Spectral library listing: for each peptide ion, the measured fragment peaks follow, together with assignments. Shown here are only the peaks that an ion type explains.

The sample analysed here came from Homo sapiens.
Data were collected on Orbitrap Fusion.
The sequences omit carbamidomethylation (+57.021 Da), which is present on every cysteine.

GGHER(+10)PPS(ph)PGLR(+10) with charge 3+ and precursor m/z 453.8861
Mz=185.128; rel=823; ann=y1
Mz=234.099; rel=435; ann=b3-18
Mz=252.109; rel=269; ann=b3
Mz=274.133; rel=203; ann=b5^2
Mz=322.661; rel=371; ann=b6^2
Mz=405.700; rel=593; ann=b8-98^2
Mz=407.194; rel=196; ann=y7^2
Mz=421.225; rel=348; ann=prec-98^3
Mz=441.269; rel=510; ann=y8-98^2
Mz=494.706; rel=193; ann=b9-17^2
Mz=505.789; rel=999; ann=y9-98^2
Mz=521.297; rel=180; ann=y5-98
Mz=618.363; rel=252; ann=y6-98
Mz=715.414; rel=338; ann=y7-98
Confidence in the match: 0.99

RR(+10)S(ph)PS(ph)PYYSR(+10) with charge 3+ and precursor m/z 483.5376
Mz=136.075; rel=57; ann=imm(Y)
Mz=162.111; rel=94; ann=b2^2
Mz=185.126; rel=148; ann=y1
Mz=196.622; rel=336; ann=b3-98^2
Mz=245.149; rel=87; ann=b4-98^2
Mz=245.610; rel=248; ann=b3^2
Mz=328.647; rel=999; ann=b5-98^2
Mz=348.172; rel=124; ann=y5^2
Mz=392.237; rel=135; ann=b3-98
Mz=435.222; rel=499; ann=y3
Mz=450.878; rel=724; ann=prec-98^3
Mz=598.281; rel=197; ann=y4
Mz=656.287; rel=64; ann=b5-98
Mz=695.335; rel=963; ann=y5
Mz=764.349; rel=95; ann=y6-98
Mz=861.407; rel=208; ann=y7-98
Confidence in the match: 0.99

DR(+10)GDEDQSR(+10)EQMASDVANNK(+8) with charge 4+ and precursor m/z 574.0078
Mz=137.115; rel=137; ann=y1-18
Mz=203.064; rel=49; ann=internal SD
Mz=252.140; rel=54; ann=y2-17
Mz=269.166; rel=162; ann=y2
Mz=331.141; rel=50; ann=internal QMA
Mz=349.631; rel=40; ann=b6^2
Mz=366.180; rel=75; ann=y3-17
Mz=383.208; rel=176; ann=y3
Mz=437.218; rel=42; ann=y4-17
Mz=454.189; rel=90; ann=b4
Mz=454.245; rel=564; ann=y4
Mz=511.243; rel=54; ann=internal QSR(+10)E
Mz=553.311; rel=300; ann=y5
Mz=583.226; rel=92; ann=b5
Mz=604.747; rel=173; ann=b10^2
Mz=659.770; rel=54; ann=b11-18^2
Mz=660.267; rel=82; ann=b11-17^2
Mz=668.332; rel=177; ann=y6
Mz=668.775; rel=999; ann=b11^2
Mz=698.252; rel=154; ann=b6
Mz=725.788; rel=54; ann=b12-17^2
Mz=734.295; rel=580; ann=b12^2
Mz=738.337; rel=56; ann=y7-17
Mz=755.365; rel=452; ann=y7
Mz=769.811; rel=187; ann=b13^2
Mz=770.314; rel=195; ann=b13^2 13C
Mz=808.390; rel=46; ann=y8-18
Mz=813.332; rel=62; ann=b14^2
Mz=826.396; rel=76; ann=y8
Mz=861.833; rel=47; ann=b15-18^2
Mz=862.332; rel=63; ann=b15-17^2
Mz=870.839; rel=279; ann=b15^2
Mz=871.339; rel=337; ann=b15^2 13C
Confidence in the match: 0.99

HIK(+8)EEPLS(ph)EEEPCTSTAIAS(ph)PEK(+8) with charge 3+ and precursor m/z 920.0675
Mz=137.115; rel=202; ann=y1-18
Mz=155.126; rel=134; ann=y1
Mz=223.154; rel=684; ann=a2
Mz=227.102; rel=142; ann=internal EP
Mz=230.095; rel=223; ann=internal PC-28
Mz=251.149; rel=657; ann=b2
Mz=258.090; rel=510; ann=internal PC
Mz=359.137; rel=160; ann=internal PCT
Mz=381.221; rel=631; ann=y3
Mz=428.244; rel=125; ann=b7^2
Mz=450.242; rel=258; ann=y4-98
Mz=498.290; rel=148; ann=b4-18
Mz=521.280; rel=712; ann=y5-98
Mz=527.275; rel=374; ann=b9-98^2
Mz=548.221; rel=185; ann=y4
Mz=591.797; rel=679; ann=b10-98^2
Mz=592.298; rel=692; ann=b10-98^2 13C
Mz=619.256; rel=257; ann=y5
Mz=626.310; rel=973; ann=y12-98^2
Mz=634.363; rel=250; ann=y6-98
Mz=645.343; rel=744; ann=b5
Mz=656.318; rel=999; ann=b11-98^2
Mz=675.298; rel=667; ann=y12^2
Mz=704.844; rel=148; ann=b12-98^2
Mz=705.399; rel=165; ann=y7-98
Mz=732.341; rel=265; ann=y6
Mz=785.364; rel=136; ann=y7-18
Mz=803.382; rel=329; ann=y7
Mz=806.447; rel=219; ann=y8-98
Mz=855.475; rel=293; ann=b7
Mz=893.479; rel=395; ann=y9-98
Mz=904.426; rel=280; ann=y8
Mz=991.457; rel=393; ann=y9
Mz=994.529; rel=427; ann=y10-98
Mz=1053.540; rel=123; ann=b9-98
Mz=1092.505; rel=457; ann=y10
Mz=1154.558; rel=232; ann=y11-98
Mz=1182.581; rel=220; ann=b10-98
Mz=1251.610; rel=762; ann=y12-98
Mz=1311.628; rel=875; ann=b11-98
Mz=1349.585; rel=603; ann=y12
Confidence in the match: 0.99